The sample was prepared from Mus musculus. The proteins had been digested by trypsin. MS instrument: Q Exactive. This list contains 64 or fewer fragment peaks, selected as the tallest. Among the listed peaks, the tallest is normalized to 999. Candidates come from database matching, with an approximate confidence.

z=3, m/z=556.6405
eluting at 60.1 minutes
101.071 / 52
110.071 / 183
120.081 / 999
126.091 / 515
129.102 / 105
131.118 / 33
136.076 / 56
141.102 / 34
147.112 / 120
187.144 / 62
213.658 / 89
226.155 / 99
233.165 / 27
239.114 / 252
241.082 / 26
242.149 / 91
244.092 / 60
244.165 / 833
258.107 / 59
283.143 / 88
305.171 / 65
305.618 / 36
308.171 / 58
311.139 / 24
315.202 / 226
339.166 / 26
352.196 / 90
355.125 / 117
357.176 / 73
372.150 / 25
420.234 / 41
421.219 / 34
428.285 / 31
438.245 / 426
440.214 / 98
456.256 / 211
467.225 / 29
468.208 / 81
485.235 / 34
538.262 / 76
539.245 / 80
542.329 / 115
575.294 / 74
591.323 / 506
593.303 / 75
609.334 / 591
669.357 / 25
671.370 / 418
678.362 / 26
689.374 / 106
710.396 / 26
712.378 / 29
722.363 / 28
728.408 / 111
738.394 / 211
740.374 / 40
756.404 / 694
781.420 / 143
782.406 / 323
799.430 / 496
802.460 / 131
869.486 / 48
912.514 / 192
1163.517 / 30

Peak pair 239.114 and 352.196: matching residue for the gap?
The difference is 113.082, which corresponds to leucine or isoleucine (L/I), residue mass 113.084.

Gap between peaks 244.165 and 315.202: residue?
Measured gap 71.037 versus residue mass 71.037: a match to alanine (A).

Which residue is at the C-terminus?
Lysine, written K.

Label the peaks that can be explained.
- 147.112: y1+
- 244.165: y2+
- 315.202: y3+
- 428.285: y4+
- 542.329: y5+
- 671.370: y6+
- 799.430: y7+
- 912.514: y8+
- 239.114: b2+
- 352.196: b3+
- 609.334: b5+
- 305.171: b5++
- 756.404: b6+
- 869.486: b7+
- 129.102: y1-H2O+
- 226.155: y2-H2O+
- 781.420: y7-H2O+
- 782.406: y7-NH3+
- 421.219: b4-H2O+
- 591.323: b5-H2O+
- 738.394: b6-H2O+
- 728.408: a6+
- 242.149: int LQ
- 244.092: int EN
- 258.107: int QE
- 339.166: int ENL-H2O
- 357.176: int ENL
- 372.150: int QEN
- 485.235: int LQEN
- 101.071: imm Q
- 110.071: imm H
- 120.081: imm F
- 126.091: imm K(ac)-NH3

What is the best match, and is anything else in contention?
HTISK(ac)FLQENLAPK (secure)

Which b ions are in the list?
b2, b3, b5, b6 and b7.

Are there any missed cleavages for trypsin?
Missed cleavages: none.

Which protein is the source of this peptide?
Isovaleryl-CoA dehydrogenase, mitochondrial (Ivd, Q9JHI5), residues 52 to 65.